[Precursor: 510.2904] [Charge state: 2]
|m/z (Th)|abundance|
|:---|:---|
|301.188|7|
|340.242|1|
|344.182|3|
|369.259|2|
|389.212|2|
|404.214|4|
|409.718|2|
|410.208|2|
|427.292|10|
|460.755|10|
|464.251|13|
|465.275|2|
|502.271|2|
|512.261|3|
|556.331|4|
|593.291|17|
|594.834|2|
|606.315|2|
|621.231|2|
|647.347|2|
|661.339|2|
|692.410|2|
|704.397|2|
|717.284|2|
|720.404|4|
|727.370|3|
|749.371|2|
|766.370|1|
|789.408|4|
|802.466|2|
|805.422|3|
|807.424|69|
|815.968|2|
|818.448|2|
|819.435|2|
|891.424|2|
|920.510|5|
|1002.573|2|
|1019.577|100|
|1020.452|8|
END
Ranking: {"VIK[+86.0368]EYPGK": "90%"}
Theoretical neutral mass: 1018.5699 Da
Precursor error: -3.6 ppm
Cleavages seen: 5 of 7
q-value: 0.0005
Order not fixed by the main ion series: P6-K8
Explained peaks:
1019.577: parent
807.424: y_6
593.291: y_5
464.251: y_4
460.755: y_7 2+
427.292: b_3
301.188: y_3
920.510: y_7
789.408: y_6-H2O
404.214: y_6 2+
556.331: b_4
344.182: int(K[+86.0368]E)

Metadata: Species: Mus musculus. Recorded for this sample: material: kidney. Digested with trypsin. For these measurements the instrument was timsTOF Pro. Processing: isotope clusters collapsed and converted to charge 1; other peaks left as measured.